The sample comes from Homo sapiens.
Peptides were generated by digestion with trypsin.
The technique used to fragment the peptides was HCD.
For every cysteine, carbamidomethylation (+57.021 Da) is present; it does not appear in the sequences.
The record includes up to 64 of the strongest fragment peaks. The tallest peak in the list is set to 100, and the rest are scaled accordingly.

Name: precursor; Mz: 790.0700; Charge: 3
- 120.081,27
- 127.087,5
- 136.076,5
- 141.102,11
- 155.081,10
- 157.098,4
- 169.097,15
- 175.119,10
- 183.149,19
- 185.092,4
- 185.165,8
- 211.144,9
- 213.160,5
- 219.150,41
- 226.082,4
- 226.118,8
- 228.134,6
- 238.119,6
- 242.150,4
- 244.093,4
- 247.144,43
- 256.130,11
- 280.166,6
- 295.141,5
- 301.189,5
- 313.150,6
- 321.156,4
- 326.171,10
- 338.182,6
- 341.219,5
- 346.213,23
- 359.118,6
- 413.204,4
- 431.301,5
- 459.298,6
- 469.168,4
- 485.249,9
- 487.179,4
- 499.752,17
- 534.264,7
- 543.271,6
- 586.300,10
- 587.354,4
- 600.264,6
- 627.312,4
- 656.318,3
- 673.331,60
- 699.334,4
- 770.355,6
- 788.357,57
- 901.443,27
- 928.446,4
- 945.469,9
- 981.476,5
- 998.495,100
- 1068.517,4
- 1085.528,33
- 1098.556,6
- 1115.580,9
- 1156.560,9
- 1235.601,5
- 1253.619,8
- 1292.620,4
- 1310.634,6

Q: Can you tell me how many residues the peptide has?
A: It has 21 residues.

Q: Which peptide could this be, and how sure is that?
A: FVVIQNEDLGPASPLDSTFYR
Match confidence: 0.90
Runners-up: none

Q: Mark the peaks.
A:
imm F: 120.081
int. GP-CO: 127.087
imm Y: 136.076
int. PA-CO: 141.102
int. GP: 155.081
int. SP-CO: 157.098
int. PA: 169.097
y1: 175.119
int. PL-CO: 183.149
int. SP: 185.092
int. VI-CO: 185.165
int. PL: 211.144
int. VI: 213.160
a2: 219.150
int. NE-H2O: 226.082
int. GPA: 226.118
int. PAS-H2O: 238.119
int. IQ: 242.150
int. NE: 244.093
b2: 247.144
int. PAS: 256.130
int. GPAS: 313.150
y2-NH3: 321.156
int. PLD: 326.171
y2: 338.182
int. VIQ: 341.219
b3: 346.213
int. NED: 359.118
int. SPLD: 413.204
a4: 431.301
b4: 459.298
y3: 485.249
int. QNED: 487.179
y8^2: 499.752
y9-H2O^2: 534.264
y9^2: 543.271
y4: 586.300
b5: 587.354
y11^2: 627.312
y5: 673.331
y6-H2O: 770.355
y6: 788.357
y7: 901.443
b8-NH3: 928.446
b8: 945.469
y8-NH3: 981.476
y8: 998.495
y9: 1085.528
b10-NH3: 1098.556
b10: 1115.580
y10: 1156.560
y11-H2O: 1235.601
y11: 1253.619
y12-H2O: 1292.620
y12: 1310.634

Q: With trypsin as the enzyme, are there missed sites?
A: Count: 0.

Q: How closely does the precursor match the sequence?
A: The calculated m/z comes out at 790.0655, for an error of +5.7 ppm.

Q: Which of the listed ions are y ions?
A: y1, y2, y3, y4, y5, y6, y7, y8, y9, y10, y11 and y12.